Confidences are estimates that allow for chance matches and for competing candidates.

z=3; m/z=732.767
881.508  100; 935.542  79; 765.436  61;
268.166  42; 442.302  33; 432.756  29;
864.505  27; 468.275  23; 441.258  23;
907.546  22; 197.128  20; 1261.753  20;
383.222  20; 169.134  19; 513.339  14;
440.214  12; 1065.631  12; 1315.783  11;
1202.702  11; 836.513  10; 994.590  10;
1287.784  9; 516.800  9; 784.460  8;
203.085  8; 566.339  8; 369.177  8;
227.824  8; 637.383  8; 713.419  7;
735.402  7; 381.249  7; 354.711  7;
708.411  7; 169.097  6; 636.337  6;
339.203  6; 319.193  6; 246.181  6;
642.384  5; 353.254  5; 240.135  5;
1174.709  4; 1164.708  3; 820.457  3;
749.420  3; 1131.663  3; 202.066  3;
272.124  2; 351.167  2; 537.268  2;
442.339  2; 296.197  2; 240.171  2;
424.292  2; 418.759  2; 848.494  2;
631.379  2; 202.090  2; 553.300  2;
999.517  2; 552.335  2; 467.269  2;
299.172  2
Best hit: RNPVVAAGVAPVALPAAEAPVVK
Estimated confidence: confident
Modifications: none
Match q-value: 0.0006
Neutral mass: 2195.279 Da
Order not shown by the fragments: R1-V4, P20-V21, V22-K23
Identified fragments: 246.18 (y2) | 442.30 (y4) | 513.34 (y5) | 642.38 (y6) | 713.42 (y7) | 784.46 (y8) | 881.51 (y9) | 441.26 (y9++) | 994.59 (y10) | 1065.63 (y11) | 1164.71 (y12) | 1261.75 (y13) | 631.38 (y13++) | 467.27 (b4) | 566.34 (b5) | 637.38 (b6) | 319.19 (b6++) | 708.41 (b7) | 354.71 (b7++) | 765.44 (b8) | 383.22 (b8++) | 864.51 (b9) | 432.76 (b9++) | 935.54 (b10) | 468.28 (b10++) | 516.80 (b11++) | 1131.66 (b12) | 1202.70 (b13) | 1315.78 (b14) | 424.29 (y4-H2O) | 836.51 (a9) | 907.55 (a10) | 1174.71 (a13) | 1287.78 (a14) | 169.10 (AP internal) | 169.13 (PV-CO internal) | 197.13 (PV internal) | 240.14 (PAA internal) | 268.17 (VAP internal) | 272.12 (AAE internal) | 296.20 (PVV internal) | 299.17 (VAAG internal) | 339.20 (APVA internal) | 369.18 (PAAE internal) | 381.25 (PVAL internal) | 440.21 (PAAEA internal) | 537.27 (PAAEAP internal)

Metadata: Digestion: trypsin. Recorded on Orbitrap Exploris 240.